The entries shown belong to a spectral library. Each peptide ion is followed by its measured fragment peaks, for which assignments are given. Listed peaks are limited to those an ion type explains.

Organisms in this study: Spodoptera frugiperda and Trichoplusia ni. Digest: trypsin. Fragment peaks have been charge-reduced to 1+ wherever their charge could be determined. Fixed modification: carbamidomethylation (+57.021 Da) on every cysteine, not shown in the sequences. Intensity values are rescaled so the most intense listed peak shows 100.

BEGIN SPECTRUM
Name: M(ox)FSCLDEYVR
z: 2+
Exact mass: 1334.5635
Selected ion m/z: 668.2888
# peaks
120.081|100 <immonium F>;175.119|43 <y1>;231.113|16 <b2-CH4SO>;
267.116|52 <a2>;295.110|24 <b2>;437.251|10 <y3>;
566.293|24 <y4>;681.321|20 <y5>;794.403|14 <y6>;
954.432|20 <y7>;1041.464|38 <y8>
END SPECTRUM
Reliability: 99%

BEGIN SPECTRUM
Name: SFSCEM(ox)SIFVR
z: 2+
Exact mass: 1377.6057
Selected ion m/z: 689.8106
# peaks
120.081|54 <immonium F>;133.043|11 <immonium C(cam)>;175.119|48 <y1>;
207.113|100 <a2>;235.106|23 <b2>;421.256|28 <y3>;
621.373|18 <y5>;704.410|19 <y6-CH4SO>;768.409|11 <y6>;
833.453|22 <y7-CH4SO>;897.454|13 <y7>;993.479|21 <y8-CH4SO>;
1080.511|42 <y9-CH4SO>;1144.512|12 <y9>
END SPECTRUM
Reliability: 99%

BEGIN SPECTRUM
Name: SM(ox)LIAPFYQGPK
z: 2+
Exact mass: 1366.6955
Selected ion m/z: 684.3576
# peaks
120.081|40 <immonium F>;129.102|37 <y1-H2O>;136.076|33 <immonium Y>;
147.113|38 <y1>;235.075|100 <b2>;301.187|19 <y3>;
348.158|69 <b3>;836.431|77 <y7>;907.468|72 <y8>;
1020.553|27 <y9>;1133.635|21 <y10>
END SPECTRUM
Reliability: 99%

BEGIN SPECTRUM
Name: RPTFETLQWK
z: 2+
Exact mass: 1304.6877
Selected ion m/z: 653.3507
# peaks
120.081|31 <immonium F>;129.102|75 <y1-H2O>;130.086|47 <y1-NH3>;
147.113|66 <y1>;159.092|100 <immonium W>;199.108|44 <internal PT>;
316.165|16 <b5++>;333.192|42 <y2>;338.182|22 <b3-NH3>;
732.368|34 <b6>;817.457|30 <a7>;845.453|41 <b7>;
945.514|38 <a8>;973.510|77 <b8>
END SPECTRUM
Reliability: 99%